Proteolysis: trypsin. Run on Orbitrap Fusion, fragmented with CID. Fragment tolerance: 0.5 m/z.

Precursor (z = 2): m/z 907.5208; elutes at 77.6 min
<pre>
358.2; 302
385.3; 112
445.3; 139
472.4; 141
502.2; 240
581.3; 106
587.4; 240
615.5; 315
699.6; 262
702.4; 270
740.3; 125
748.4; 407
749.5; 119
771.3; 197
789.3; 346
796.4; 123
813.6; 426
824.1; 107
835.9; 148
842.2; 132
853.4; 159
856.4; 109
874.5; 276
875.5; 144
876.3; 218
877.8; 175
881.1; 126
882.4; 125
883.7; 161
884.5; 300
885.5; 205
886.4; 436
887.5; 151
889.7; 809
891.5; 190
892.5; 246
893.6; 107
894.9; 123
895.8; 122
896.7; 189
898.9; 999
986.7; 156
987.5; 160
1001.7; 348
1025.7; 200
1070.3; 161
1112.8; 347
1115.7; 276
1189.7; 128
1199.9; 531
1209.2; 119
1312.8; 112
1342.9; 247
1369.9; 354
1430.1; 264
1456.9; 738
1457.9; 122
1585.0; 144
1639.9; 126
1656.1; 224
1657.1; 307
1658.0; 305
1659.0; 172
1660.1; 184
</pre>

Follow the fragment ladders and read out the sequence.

The precursor, m/z 907.5208 with charge state 2+, has neutral mass 1813.027 Da.

y series read C-terminus first; origin at water plus a proton (19.018):
y? 385.3: +366.3 = a stretch of undetermined residues
y? 472.4: +87.1 = S
y? 699.6: +227.2 = a gap, perhaps A + R, or L/I + N, or Q + V
y? 813.6: +114.0 = N
y? 1025.7: +212.1 = a gap, perhaps D + P, or L/I + V
y? 1112.8: +87.1 = S
y? 1199.9: +87.1 = S
y? 1312.8: +112.9 = L/I
y? 1369.9: +57.1 = G
y? 1456.9: +87.0 = S
Whole peptide (MH+) minus the last y ion: 357.1 = Q with the terminal +229.16

b ladder from the N-terminus, baseline proton = 1.007:
b1 358.2: +357.2 = Q with the terminal +229.16
b2 445.3: +87.1 = S
b3 502.2: +56.9 = G
b4 615.5: +113.3 = L/I
b5 702.4: +86.9 = S
b6 789.3: +86.9 = S
b8 1001.7: +212.4 = a gap, perhaps D + P, or L/I + V
b9 1115.7: +114.0 = N
b11 1342.9: +227.2 = a gap, perhaps A + R, or L/I + N, or Q + V
b12 1430.1: +87.2 = S
b14 1639.9: +209.8 = a gap, perhaps L/I + P
MH+ minus water minus the last b ion: 156.1 = R

From these steps alone: [TMT6plex]-QSGLSS<gap 212.4>N<gap 227.2>S<gap 209.8>R. Read L as L or I.

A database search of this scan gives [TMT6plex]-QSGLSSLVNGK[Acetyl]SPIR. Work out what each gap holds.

The gap of 212.4 is LV, calculated 212.152.
The gap of 227.2 is GK[Acetyl], calculated 227.127.
The gap of 209.8 is PI, calculated 210.137.
Total: 1813.026 Da calculated, 1813.027 Da from the precursor.

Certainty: 99%
Ion assignments: {"358.2": "b1", "385.3": "y3", "445.3": "b2", "472.4": "y4", "502.2": "b3", "587.4": "a4", "615.5": "b4", "699.6": "y6", "702.4": "b5", "789.3": "b6", "813.6": "y7", "884.5": "b7-H2O", "885.5": "b7-H2O iso1", "898.9": "prec-H2O²⁺", "1001.7": "b8", "1025.7": "y9", "1112.8": "y10", "1115.7": "b9", "1199.9": "y11", "1312.8": "y12", "1342.9": "b11", "1369.9": "y13", "1430.1": "b12", "1456.9": "y14", "1457.9": "y14 iso1", "1639.9": "b14"}